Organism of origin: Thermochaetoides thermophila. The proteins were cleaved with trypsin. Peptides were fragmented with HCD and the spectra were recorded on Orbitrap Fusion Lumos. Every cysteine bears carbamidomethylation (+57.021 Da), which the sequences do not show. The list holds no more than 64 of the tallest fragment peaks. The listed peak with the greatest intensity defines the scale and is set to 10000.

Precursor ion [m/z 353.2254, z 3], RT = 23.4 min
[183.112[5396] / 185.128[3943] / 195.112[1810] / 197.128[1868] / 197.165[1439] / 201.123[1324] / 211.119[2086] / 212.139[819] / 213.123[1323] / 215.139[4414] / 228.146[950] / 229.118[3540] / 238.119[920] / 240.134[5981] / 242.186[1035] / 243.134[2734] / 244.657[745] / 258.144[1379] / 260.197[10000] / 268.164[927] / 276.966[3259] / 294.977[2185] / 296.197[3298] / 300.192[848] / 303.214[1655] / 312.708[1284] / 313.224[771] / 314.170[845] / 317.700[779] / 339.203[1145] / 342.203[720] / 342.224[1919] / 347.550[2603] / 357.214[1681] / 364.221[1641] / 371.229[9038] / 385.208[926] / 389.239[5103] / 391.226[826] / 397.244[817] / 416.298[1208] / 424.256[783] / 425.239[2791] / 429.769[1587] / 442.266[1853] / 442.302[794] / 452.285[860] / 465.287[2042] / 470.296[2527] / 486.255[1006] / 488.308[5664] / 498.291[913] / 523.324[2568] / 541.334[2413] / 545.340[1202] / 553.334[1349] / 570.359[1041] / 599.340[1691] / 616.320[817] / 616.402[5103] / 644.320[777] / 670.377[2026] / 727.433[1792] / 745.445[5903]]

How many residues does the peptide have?
Its length is 9 residues.

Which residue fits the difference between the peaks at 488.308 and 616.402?
The separation is 128.094, consistent with lysine (K) at residue mass 128.095.

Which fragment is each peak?
| m/z | ion |
|---|---|
| 260.20 | y2+ |
| 389.24 | y3+ |
| 488.31 | y4+ |
| 244.66 | y4++ |
| 616.40 | y5+ |
| 745.45 | y6+ |
| 429.77 | y7++ |
| 465.29 | y8++ |
| 313.22 | b3+ |
| 442.27 | b4+ |
| 570.36 | b5+ |
| 242.19 | y2-H2O+ |
| 371.23 | y3-H2O+ |
| 470.30 | y4-H2O+ |
| 300.19 | y5-NH3++ |
| 727.43 | y6-H2O+ |
| 364.22 | y6-H2O++ |
| 183.11 | b2-NH3+ |
| 296.20 | b3-NH3+ |
| 424.26 | b4-H2O+ |
| 425.24 | b4-NH3+ |
| 213.12 | b4-NH3++ |
| 553.33 | b5-NH3+ |
| 391.23 | b7-NH3++ |
| 347.55 | precursor-NH3+++ |
| 185.13 | internal-AL |
| 201.12 | internal-VE-CO |
| 215.14 | internal-LE-CO |
| 229.12 | internal-VE |
| 240.13 | internal-EK-H2O |
| 243.13 | internal-LE |
| 258.14 | internal-EK |
| 314.17 | internal-ALE |
| 339.20 | internal-EKV-H2O |
| 342.20 | internal-VEL |
| 357.21 | internal-EKV |
| 486.26 | internal-EKVE |

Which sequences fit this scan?
KALEKVELK
Probability: 0.99

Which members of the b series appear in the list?
b3, b4 and b5.

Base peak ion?
m/z 260.197 is identified as y2+, representing the last 2 residues (LK), charge 1+.